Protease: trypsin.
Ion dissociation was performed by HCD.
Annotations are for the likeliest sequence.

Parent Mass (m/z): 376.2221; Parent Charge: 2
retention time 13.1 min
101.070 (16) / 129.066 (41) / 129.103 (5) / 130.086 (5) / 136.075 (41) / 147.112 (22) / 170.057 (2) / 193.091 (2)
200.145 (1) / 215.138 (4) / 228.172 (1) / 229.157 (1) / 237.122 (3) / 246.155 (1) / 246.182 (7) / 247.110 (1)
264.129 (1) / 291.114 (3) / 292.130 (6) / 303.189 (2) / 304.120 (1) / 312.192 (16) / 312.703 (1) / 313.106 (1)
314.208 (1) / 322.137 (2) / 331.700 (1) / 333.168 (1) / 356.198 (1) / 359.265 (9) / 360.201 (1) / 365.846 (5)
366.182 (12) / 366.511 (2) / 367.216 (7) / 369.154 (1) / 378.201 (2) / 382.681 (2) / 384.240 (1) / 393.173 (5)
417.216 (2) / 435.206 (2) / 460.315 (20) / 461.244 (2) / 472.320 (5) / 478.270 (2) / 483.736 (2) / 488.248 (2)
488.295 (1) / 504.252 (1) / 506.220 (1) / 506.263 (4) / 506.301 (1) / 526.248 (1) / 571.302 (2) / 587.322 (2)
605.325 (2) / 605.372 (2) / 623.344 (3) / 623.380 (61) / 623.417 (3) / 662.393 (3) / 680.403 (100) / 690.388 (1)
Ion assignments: a2 101.070, b2 129.066, y1-H2O 129.103, y1-NH3 130.086, Y immonium 136.075, y1 147.112, int. TL 215.138, y2-H2O 228.172, y2-NH3 229.157, y2 246.182, a3 264.129, b3 292.130, y5-H2O 2+ 303.189, y5 2+ 312.192, int. TLV 314.208, y6-H2O 2+ 331.700, y3 359.265, precursor-H2O 2+ 367.216, int. YTL 378.201, b4 393.173, y4 460.315, a5 478.270, b5-H2O 488.248, b5 506.263, b6-H2O 587.322, b6 605.325, y5-H2O 605.372, y5 623.380, y6-H2O 662.393, y6 680.403
First choice: AGYTLVK
Probability: 0.99
Modified residues: none; Calculated monoisotopic mass: 750.4276 Da; Mass error: +2.7 ppm; Matched intensity: 83%; Bond coverage: 6 of 6; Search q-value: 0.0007; Neutral mass: 750.430 Da